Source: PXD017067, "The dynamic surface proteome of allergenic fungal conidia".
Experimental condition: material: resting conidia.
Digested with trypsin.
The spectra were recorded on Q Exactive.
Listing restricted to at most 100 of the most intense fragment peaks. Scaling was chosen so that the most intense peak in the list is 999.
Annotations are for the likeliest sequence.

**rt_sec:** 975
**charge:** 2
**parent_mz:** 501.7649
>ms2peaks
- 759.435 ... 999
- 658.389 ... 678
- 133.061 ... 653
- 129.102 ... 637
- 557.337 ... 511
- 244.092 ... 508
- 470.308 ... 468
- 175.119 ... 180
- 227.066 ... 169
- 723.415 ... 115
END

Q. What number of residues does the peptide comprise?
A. 9 residues long.

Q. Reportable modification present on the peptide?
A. Negative.

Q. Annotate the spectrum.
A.
* 175.12 = y1 +R
* 470.31 = y4 +PVV
* 557.34 = y5 +S
* 658.39 = y6 +T
* 759.44 = y7 +T
* 244.09 = b2 +DQ
* 227.07 = b2-NH3

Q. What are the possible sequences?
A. DQTTSPVVR
Estimated confidence: confident, 99%

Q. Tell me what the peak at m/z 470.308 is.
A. m/z 470.308 is labelled y4, which refers to the last 4 residues (PVVR), charge 1+.

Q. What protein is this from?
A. SMP-30/Gluconolactonase/LRE-like region domain-containing protein (AFUA_8G01980, Q4WBE2, Aspergillus fumigatus), residues 90 to 98.

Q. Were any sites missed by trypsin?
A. No missed sites.

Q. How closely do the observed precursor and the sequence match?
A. Theoretical m/z 501.7644; mass error +1.1 ppm.